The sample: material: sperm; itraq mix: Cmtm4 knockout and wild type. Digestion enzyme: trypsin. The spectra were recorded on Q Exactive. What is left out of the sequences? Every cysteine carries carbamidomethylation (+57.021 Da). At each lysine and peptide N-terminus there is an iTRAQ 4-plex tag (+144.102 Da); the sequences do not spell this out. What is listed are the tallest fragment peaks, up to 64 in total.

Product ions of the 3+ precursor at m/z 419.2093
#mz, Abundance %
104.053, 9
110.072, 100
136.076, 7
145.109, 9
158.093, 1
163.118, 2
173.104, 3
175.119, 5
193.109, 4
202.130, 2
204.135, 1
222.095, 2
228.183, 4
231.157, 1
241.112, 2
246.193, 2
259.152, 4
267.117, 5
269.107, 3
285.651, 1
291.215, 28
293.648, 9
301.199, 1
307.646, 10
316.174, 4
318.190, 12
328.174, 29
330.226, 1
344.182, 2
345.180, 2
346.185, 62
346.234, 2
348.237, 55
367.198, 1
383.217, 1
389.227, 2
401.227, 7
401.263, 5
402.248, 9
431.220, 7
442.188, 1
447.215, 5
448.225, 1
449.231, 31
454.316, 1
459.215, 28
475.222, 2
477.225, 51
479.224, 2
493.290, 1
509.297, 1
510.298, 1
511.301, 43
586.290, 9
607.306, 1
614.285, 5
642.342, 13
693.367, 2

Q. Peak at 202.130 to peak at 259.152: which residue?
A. A gap of 57.022 fits glycine (G), residue mass 57.021.

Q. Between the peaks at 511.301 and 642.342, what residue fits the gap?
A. The observed gap, 131.041, agrees with the residue mass of methionine (M), 131.040.

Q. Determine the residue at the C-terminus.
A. That is lysine (K).

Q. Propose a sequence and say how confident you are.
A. GGSMHMYGK (99%)

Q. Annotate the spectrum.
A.
- y1, 291.215
- y2, 348.237
- y3, 511.301
- y4, 642.342
- b1, 202.130
- b2, 259.152
- b3, 346.185
- b4, 477.225
- b5, 614.285
- b5²⁺, 307.646
- y2-H2O, 330.226
- y3-H2O, 493.290
- y6-NH3²⁺, 447.215
- b3-H2O, 328.174
- b4-H2O, 459.215
- a2, 231.157
- a3, 318.190
- a4, 449.231
- a5, 586.290
- internal-MH-CO, 241.112
- internal-MH, 269.107
- imm. M, 104.053
- imm. H, 110.072
- imm. Y, 136.076
- whole tag, 145.109